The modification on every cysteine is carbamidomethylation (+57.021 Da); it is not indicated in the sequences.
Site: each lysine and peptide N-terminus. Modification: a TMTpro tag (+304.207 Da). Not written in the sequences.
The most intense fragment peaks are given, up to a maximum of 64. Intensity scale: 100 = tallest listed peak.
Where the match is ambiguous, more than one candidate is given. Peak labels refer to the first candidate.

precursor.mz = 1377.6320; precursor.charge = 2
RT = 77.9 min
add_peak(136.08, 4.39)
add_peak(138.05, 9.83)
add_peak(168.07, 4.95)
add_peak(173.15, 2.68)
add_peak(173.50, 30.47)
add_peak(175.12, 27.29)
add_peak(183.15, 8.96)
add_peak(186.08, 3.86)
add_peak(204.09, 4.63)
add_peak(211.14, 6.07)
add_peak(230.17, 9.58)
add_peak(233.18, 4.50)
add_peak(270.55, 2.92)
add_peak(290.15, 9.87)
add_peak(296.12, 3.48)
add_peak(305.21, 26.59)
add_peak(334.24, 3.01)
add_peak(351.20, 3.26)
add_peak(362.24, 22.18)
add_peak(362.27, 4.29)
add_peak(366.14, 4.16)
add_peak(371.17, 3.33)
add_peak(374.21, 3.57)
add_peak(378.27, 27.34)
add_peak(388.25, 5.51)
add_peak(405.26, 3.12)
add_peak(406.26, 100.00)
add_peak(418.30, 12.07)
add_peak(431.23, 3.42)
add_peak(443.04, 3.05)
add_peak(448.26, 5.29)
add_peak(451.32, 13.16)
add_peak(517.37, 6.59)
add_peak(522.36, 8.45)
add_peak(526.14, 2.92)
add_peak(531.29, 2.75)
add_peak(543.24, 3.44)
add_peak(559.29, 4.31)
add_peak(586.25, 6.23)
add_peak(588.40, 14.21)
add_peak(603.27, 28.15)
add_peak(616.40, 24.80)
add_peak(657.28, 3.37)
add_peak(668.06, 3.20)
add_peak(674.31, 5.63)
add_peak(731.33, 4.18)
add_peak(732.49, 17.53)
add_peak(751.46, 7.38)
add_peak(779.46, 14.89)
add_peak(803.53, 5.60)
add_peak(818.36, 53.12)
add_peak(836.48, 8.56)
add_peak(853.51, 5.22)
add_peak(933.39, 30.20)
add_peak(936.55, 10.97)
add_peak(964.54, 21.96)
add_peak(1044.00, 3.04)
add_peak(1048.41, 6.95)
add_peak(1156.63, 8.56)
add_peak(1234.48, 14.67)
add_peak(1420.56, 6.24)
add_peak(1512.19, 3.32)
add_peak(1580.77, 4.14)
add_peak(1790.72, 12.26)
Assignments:
175.12	y1 +R
290.15	y2 +D
603.27	y5 +PSE
674.31	y6 +A
731.33	y7 +G
818.36	y8 +S
933.39	y9 +D
1048.41	y10 +D
1234.48	y12 +GE
1420.56	y13 +W
1790.72	y16 +PSW
406.26	b1 +T
616.40	b3 +PL
779.46	b4 +Y
836.48	b5 +G
964.54	b6 +Q
586.25	y5-NH3
657.28	y6-NH3
378.27	a1
588.40	a3
751.46	a4
936.55	a6
183.15	int. PL-CO
211.14	int. PL
371.17	int. PSW
374.21	int. PLY
431.23	int. PLYG
559.29	int. PLYGQ
136.08	immonium Y
305.21	cleaved tag
Candidates, best first:
1. TPLYGQPSWWGEDDSGAPSEDR, 99%
Chemical formula: C115[13C]7H173N29[15N]2O42
Protein match: Centrosomal protein 170B (Cep170b, D4A1G8)
Residues: 164-185
Taxon: Rattus norvegicus
Neutral mass: 2753.249 Da
Order not shown by the fragments: P2-L3, P7-W9, G11-E12, P18-E20

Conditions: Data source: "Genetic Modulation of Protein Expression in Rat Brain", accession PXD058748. The sample under study is from Rattus norvegicus. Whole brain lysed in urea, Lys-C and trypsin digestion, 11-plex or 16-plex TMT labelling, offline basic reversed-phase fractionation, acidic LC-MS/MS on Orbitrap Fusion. The sample: material: whole brain. The proteins were cleaved with trypsin. Spectra were recorded on Orbitrap Fusion using HCD fragmentation.